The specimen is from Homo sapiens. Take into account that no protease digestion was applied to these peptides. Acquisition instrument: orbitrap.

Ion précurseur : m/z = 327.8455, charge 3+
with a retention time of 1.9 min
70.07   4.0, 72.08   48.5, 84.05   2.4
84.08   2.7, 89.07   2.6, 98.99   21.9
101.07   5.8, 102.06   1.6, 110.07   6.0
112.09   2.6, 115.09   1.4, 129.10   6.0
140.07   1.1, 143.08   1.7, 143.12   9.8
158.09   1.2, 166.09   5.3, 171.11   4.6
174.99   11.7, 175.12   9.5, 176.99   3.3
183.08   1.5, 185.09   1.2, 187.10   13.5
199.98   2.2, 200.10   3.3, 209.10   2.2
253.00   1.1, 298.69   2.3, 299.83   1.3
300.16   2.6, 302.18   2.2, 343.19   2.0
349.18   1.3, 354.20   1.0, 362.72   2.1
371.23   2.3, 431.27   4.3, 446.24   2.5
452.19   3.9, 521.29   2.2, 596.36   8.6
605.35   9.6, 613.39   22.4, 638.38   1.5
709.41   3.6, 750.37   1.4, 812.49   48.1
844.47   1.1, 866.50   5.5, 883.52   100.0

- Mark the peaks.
  * 175.12 = y1 +R
* 431.27 = y4 +KAG
* 844.47 = y8
* 209.10 = b2 +HA
* 452.19 = b4 +EN
* 158.09 = y1-NH3
* 72.08 = imm. V
* 84.05 = imm. E-H2O
* 84.08 = imm. K-NH3
* 102.06 = imm. E
* 110.07 = imm. H
* 112.09 = imm. R-NH3

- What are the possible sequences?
  HAENVKAGR [0.95]

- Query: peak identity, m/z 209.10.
  m/z 209.10 is identified as b2, representing the first 2 residues (HA), charge 1+.

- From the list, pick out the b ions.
  b2 and b4.

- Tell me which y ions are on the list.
  y1, y4 and y8.

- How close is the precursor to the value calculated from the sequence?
  Calculated m/z: 327.8457; error: -0.5 ppm.